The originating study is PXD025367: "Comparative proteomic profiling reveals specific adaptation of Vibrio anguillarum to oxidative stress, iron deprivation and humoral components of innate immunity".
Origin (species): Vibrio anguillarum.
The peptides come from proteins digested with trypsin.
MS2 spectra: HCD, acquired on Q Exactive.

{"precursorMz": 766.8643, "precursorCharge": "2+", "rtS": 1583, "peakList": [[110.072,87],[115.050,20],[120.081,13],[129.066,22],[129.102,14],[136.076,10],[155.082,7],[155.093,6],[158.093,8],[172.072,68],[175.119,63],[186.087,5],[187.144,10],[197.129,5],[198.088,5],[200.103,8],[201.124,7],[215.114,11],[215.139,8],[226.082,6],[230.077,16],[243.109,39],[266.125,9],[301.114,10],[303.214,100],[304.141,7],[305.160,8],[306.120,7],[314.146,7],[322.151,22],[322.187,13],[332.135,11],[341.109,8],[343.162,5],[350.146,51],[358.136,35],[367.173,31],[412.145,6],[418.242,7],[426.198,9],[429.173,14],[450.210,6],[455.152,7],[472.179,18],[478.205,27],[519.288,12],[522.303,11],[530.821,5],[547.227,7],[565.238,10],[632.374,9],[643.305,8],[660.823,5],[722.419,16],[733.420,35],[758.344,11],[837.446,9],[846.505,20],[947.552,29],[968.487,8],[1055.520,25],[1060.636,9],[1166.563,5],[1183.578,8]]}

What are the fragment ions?
110.072 (imm. H), 120.081 (imm. F), 158.093 (y1-NH3), 175.119 (y1), 305.160 (y2-NH3), 322.151 (a3), 322.187 (y2), 332.135 (b3-H2O), 350.146 (b3), 367.173 (internal THQ), 418.242 (y3-NH3), 450.210 (a4), 478.205 (b4), 522.303 (y4), 547.227 (b5-H2O), 565.238 (b5), 660.823 (y11++), 722.419 (y6), 758.344 (precursor-NH3++), 837.446 (y7), 968.487 (y8), 1055.520 (y9), 1183.578 (y10)

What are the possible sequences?
(-17.03)-QTHQSMDTVSIFR
Chance of being right: 0.99

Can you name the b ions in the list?
b3, b4 and b5.

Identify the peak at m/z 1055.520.
m/z 1055.520 is identified as y9, representing the last 9 residues (SMDTVSIFR), charge 1+.